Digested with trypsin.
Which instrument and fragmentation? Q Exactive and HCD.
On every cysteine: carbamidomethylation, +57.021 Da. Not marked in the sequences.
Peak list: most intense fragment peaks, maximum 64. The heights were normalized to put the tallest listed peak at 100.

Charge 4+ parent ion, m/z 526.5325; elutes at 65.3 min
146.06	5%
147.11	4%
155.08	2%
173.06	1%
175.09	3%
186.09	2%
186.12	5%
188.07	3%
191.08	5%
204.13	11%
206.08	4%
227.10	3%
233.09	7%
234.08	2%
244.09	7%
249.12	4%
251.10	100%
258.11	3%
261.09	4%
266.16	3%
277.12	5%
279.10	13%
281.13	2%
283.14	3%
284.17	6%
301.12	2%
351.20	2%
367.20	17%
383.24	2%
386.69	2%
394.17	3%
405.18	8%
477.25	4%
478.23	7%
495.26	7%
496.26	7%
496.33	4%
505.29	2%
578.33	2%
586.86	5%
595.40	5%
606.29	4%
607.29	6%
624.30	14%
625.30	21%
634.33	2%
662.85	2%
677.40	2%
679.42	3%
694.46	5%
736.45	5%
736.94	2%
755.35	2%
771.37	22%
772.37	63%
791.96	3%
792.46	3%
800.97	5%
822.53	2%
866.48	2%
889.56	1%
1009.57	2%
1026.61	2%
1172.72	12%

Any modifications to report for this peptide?
No modifications to list.

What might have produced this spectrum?
GAGDAMENGKPGPVQVVLVHK
Chance of being right: 0.99
Not ruled out: none

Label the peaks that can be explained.
1172.72 (y11); 284.17 (y2); 595.40 (y5); 800.97 (y15++); 736.45 (y14++); 694.46 (y6); 586.86 (y11++); 496.33 (y4); 147.11 (y1); 266.16 (y2-H2O); 679.42 (y13++); 792.46 (y15-NH3++); 791.96 (y15-H2O++); 822.53 (y7); 301.12 (b4); 186.09 (b3); 383.24 (y3); 866.48 (y16++)
Likely also present: DYFEQYGK, charge 2, m/z 525.23; its peaks: 204.13 (y2); 279.10 (b2); 367.20 (y3); 495.26 (y4); 624.30 (y5); 771.37 (y6)